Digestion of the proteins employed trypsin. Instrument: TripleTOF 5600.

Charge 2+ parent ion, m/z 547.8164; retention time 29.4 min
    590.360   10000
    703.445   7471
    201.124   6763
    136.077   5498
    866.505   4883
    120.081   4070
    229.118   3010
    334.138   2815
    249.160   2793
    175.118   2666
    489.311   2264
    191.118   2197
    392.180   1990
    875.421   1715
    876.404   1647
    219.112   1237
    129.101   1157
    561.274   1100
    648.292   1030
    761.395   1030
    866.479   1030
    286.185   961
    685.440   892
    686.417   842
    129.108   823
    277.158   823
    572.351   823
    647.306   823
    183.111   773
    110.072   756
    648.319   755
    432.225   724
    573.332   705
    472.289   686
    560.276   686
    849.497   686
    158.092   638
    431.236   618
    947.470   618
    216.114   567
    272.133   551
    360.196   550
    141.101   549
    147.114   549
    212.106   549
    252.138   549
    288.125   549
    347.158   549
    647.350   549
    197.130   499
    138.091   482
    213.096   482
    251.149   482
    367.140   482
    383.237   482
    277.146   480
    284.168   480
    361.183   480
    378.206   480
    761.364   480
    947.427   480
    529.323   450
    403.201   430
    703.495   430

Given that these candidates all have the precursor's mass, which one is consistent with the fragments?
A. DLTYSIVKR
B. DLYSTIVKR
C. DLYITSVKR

C (DLYITSVKR).

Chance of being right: 0.99
Ion assignments: 136.077 = immonium Y, 158.092 = y1-17, 175.118 = y1, 201.124 = a2, 229.118 = b2, 286.185 = y2-17, 392.180 = b3, 472.289 = y4-17, 489.311 = y4, 572.351 = y5-18, 573.332 = y5-17, 590.360 = y5, 685.440 = y6-18, 686.417 = y6-17, 703.445 = y6, 866.505 = y7